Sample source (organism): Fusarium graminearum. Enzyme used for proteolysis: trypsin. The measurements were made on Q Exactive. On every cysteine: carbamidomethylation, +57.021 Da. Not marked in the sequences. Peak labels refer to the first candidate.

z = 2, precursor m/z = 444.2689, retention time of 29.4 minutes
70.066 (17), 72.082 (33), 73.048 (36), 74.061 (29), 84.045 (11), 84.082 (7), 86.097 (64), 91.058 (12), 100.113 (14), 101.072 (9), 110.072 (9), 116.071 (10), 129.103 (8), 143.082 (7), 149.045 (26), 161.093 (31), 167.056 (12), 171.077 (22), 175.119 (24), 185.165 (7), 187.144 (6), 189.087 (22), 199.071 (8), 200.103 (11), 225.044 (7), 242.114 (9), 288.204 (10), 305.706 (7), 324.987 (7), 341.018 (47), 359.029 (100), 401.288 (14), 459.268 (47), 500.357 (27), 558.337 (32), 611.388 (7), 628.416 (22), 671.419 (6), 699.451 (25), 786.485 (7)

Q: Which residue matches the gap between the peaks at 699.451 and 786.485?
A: The gap amounts to 87.034; the matching residue is serine (S) at residue mass 87.032.

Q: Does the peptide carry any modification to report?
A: None to report.

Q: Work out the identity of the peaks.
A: immonium V at 72.082 | a1 at 74.061 | immonium Q-17 at 84.045 | immonium L/I at 86.097 | immonium Q at 101.072 | a2 at 161.093 | b2-18 at 171.077 | y1 at 175.119 | b2 at 189.087 | int(AQ) at 200.103 | b3-18 at 242.114 | y2 at 288.204 | y3 at 401.288 | y4 at 500.357 | y5-17 at 611.388 | y5 at 628.416 | y6 at 699.451 | y7 at 786.485

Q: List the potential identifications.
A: TSAQVLLR
Estimated probability: 99%
Also possible: -

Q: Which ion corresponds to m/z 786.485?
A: m/z 786.485 = y7; the last 7 residues (SAQVLLR), charge 1+.

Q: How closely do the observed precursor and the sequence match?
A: From the calculated m/z, 444.2691, an error of -0.4 ppm follows.

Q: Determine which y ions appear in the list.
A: y1, y2, y3, y4, y5, y6 and y7.

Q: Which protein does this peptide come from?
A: NADP-dependent oxidoreductase domain-containing protein (FUG_LOCUS289752, A0A2H3GEX1, Gibberella zeae), residues 254 to 261.